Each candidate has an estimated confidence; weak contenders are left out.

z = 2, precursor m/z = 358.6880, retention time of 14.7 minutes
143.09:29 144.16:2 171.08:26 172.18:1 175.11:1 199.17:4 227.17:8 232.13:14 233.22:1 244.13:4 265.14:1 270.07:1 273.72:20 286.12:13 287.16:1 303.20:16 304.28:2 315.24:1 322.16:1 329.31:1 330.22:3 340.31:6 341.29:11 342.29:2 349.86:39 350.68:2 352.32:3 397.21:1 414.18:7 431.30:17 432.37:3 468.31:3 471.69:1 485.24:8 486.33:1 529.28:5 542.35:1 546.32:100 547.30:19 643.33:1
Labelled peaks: 232.13 [y2+ +GR], 303.20 [y3+ +A], 431.30 [y4+ +Q], 546.32 [y5+ +D], 273.72 [y5++], 330.22 [y6++ +L], 171.08 [b2+ +GL], 286.12 [b3+ +D], 485.24 [b5+ +QA], 529.28 [y5-NH3+], 468.31 [b5-NH3+], 143.09 [a2+], 349.86 [precursor-H2O++], 432.37 [y4+ 13C], 486.33 [b5+ 13C], 547.30 [y5+ 13C]
Peptide call: GLDQAGR (99%)
Theoretical neutral mass: 715.3613 Da | Precursor error: +0.2 ppm | Matched intensity: 83% | Bond coverage: 5 of 6

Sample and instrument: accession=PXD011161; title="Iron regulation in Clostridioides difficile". Sample: Clostridioides difficile 050-P50-2011. Recorded for this sample: material: cells (cytoplasmic proteome); genotype: wild type; treatment: high iron; dose: 15 µM iron; time: exponential growth phase; medium: Clostridium difficile minimal medium (CDMM). Enzymatic digestion was performed using trypsin. Instrument = LTQ Orbitrap Elite; fragmentation = CID. Fragment tolerance: 0.5 m/z.